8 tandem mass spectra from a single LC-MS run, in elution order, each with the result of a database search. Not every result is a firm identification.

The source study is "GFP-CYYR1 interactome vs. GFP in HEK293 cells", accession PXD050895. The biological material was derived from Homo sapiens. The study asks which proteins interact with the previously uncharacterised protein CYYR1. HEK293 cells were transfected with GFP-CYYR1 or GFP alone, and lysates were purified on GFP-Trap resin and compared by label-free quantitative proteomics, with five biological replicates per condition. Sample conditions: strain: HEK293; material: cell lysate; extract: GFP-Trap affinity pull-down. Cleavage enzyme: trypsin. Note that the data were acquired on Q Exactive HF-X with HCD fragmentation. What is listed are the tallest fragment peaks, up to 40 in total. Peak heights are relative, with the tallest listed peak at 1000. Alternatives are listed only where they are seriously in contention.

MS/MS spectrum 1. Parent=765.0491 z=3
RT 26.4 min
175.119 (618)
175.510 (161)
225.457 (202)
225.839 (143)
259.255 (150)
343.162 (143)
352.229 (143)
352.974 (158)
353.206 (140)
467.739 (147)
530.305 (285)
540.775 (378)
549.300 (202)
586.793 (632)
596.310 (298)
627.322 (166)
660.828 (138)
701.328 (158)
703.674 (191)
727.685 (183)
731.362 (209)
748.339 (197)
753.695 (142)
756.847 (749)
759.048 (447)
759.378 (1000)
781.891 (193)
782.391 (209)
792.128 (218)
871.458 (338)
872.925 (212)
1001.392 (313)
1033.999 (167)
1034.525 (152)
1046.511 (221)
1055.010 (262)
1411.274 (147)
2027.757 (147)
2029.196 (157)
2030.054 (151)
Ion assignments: none made
First choice: not identified
Measured neutral mass: 2292.125 Da

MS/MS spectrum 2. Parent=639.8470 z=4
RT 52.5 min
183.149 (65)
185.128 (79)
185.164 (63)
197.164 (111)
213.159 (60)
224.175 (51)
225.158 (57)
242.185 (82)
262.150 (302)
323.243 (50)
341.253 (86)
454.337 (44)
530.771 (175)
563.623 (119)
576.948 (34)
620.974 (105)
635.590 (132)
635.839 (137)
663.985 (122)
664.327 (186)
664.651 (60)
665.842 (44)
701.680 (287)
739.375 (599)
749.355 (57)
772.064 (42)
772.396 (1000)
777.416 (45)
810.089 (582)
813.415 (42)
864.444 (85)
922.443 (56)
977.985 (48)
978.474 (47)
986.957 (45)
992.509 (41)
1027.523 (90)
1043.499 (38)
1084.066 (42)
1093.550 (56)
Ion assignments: none made
First choice: no reliable match
Measured neutral mass: 2555.359 Da

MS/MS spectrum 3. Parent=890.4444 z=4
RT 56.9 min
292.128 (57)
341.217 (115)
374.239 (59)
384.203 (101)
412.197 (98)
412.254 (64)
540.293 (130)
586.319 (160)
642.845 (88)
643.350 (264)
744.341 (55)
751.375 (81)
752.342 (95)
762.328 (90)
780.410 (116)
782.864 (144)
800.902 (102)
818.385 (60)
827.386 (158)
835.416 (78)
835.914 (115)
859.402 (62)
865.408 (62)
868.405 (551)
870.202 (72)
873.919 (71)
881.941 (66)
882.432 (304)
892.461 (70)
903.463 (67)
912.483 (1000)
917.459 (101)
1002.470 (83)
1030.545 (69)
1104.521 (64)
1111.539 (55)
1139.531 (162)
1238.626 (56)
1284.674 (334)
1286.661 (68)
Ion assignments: none made
First choice: unknown
Measured neutral mass: 3557.748 Da

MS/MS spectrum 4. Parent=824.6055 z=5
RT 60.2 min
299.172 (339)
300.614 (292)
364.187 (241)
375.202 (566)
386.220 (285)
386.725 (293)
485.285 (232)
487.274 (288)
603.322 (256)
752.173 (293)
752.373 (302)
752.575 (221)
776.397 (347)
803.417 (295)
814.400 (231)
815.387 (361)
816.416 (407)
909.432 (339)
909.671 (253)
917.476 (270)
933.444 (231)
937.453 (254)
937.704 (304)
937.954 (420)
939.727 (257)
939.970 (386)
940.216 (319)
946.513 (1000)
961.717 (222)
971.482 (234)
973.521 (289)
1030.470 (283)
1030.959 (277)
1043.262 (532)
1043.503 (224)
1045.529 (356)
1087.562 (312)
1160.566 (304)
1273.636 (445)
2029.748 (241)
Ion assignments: 364.187 is b3 | 487.274 is y8++ | 933.444 is b9 | 971.482 is y17-H2O++ | 973.521 is y8 | 1087.562 is y9
First choice: LYSPQESGALYPHDTHLLHNTSQVDVENPDLEKFPK
Estimated confidence: tentative
Measured neutral mass: 4117.991 Da

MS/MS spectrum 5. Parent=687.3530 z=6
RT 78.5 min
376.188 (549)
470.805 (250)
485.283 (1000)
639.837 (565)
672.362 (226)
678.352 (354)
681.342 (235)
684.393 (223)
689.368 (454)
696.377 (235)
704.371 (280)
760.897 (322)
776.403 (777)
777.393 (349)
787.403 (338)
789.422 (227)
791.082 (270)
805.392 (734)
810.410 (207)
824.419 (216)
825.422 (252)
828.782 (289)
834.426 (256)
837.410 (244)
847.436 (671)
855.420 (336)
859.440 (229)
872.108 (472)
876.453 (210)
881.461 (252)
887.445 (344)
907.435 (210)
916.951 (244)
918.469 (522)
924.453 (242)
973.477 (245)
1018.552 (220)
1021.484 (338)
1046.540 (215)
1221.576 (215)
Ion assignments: none made
First choice: unknown
Measured neutral mass: 4118.074 Da

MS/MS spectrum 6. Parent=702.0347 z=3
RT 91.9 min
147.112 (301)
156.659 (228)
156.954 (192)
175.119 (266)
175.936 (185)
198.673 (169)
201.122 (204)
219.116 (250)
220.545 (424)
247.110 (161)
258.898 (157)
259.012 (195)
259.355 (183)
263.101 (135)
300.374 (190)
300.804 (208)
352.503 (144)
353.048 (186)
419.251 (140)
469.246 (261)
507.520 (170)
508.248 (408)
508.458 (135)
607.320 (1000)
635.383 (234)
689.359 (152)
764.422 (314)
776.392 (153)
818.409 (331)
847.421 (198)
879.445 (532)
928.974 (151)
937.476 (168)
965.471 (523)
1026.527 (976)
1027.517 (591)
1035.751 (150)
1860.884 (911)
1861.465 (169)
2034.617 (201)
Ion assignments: 508.248 is b5 | 607.320 is b6 | 635.383 is y5 | 764.422 is y6 | 818.409 is b8 | 879.445 is y7 | 937.476 is b16++ | 965.471 is b9 | 1026.527 is y8
First choice: VAEAHVPNFIFDEFRTVL
Estimated confidence: confident
Formula: C99H146N24O27
Precursor error: +1.6 ppm
Species: Homo sapiens
Measured neutral mass: 2103.082 Da

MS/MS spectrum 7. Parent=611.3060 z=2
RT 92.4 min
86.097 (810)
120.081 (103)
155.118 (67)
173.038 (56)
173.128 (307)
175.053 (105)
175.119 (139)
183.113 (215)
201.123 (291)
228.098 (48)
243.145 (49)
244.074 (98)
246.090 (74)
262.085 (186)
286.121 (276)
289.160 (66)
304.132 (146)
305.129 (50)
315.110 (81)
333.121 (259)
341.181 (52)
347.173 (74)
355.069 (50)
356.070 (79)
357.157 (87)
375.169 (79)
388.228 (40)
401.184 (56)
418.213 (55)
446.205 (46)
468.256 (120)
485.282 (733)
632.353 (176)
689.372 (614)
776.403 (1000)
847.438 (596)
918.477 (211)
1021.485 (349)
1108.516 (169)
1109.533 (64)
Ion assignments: none made
First choice: not identified
Measured neutral mass: 1220.597 Da

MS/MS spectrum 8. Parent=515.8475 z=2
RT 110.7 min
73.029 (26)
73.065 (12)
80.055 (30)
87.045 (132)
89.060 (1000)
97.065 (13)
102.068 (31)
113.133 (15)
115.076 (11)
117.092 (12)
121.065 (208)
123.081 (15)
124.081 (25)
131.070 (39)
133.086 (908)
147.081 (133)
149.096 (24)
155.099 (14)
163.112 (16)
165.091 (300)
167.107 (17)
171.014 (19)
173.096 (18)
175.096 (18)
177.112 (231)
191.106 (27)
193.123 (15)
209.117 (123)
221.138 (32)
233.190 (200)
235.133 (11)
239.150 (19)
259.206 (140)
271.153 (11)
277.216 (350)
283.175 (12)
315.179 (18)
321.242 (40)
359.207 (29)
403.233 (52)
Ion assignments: none made
First choice: unassigned
Measured neutral mass: 1029.680 Da